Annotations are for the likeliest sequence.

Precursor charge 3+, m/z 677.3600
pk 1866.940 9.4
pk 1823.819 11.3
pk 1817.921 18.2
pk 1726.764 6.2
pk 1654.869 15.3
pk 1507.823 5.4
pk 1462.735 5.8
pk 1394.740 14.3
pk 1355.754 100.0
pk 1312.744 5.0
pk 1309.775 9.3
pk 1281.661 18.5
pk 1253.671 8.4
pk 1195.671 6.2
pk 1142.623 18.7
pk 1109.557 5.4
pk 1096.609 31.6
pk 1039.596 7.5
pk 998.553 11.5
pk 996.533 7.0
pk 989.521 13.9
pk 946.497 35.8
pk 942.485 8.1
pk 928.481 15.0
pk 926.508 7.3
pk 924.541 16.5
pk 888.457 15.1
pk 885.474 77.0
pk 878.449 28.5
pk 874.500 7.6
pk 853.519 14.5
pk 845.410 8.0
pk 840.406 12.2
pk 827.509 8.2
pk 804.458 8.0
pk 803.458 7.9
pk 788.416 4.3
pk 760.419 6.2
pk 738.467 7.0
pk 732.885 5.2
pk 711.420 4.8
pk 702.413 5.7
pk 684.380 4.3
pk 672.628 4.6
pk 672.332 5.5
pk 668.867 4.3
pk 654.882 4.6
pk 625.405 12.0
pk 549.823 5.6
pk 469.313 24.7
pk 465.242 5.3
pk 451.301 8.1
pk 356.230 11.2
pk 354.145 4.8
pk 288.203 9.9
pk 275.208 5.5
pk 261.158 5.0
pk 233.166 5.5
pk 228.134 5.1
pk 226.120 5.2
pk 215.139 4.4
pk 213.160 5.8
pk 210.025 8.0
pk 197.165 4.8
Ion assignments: y2 275.208; y6 760.419; y7 946.497; y9 1142.623; y14++ 845.410; y15 1817.921; b2 213.160; b8 888.457; b16++ 942.485; y7-H2O 928.481; y7-NH3++ 465.242; b16-NH3 1866.940
Potential peptides:
1. VIKDNGFNPVWNEEIKK: 0.90
Mods: none
Chemical formula: C93H144N24O27
Calculated mass: 2029.0633 Da
Precursor error: -2.5 ppm
Bonds covered: 7 of 16
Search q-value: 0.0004
Species: Nematostella vectensis
Observed mass: 2029.058 Da
Stretches of unproven order: V1-I2, D4-N8, P9-V10, N12-I15

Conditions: Sample species: Nematostella vectensis. Protease for the digest: trypsin. MS used: Q Exactive. These are deconvoluted peaks, so an ion of higher charge, the precursor included, can appear at its 1+ m/z.